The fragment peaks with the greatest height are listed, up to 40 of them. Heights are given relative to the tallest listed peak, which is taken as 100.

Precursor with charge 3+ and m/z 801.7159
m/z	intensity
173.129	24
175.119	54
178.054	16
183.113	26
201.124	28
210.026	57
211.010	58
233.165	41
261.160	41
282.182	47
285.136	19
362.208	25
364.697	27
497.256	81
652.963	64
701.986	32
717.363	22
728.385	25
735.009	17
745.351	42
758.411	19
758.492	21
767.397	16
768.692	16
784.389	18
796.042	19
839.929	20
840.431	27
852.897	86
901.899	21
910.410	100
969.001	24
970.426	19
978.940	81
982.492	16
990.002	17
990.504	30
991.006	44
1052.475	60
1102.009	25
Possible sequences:
* VTVFHDTNPGNHGPSDSFYRR, probability 90%
Modifications: none | Molecular formula: C105H151N33O33 | Theoretical neutral mass: 2402.1152 Da | Error: +4.4 ppm | Backbone bonds with an ion: 9 of 20 | Observed mass: 2402.126 Da
Peak identities: y1 +R 175.119, y5 728.385, y5 2+ 364.697, y13 2+ 745.351, y15 2+ +TN 852.897, y16 2+ +D 910.410, y17 2+ +H 978.940, y18 2+ +F 1052.475, y18 3+ 701.986, y19 2+ +V 1102.009, y19 3+ 735.009, y20 3+ +T 768.692, b2 +VT 201.124, y16-NH3 2+ 901.899, y17-NH3 2+ 970.426, b2-H2O 183.113, b3-H2O 282.182, a2 173.129, prec-NH3 3+ 796.042, FH internal 285.136

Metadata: Organism(s): Candidatus Nitrospira inopinata. Digestion was done with trypsin. Fragmentation by HCD; spectra measured on Q Exactive HF.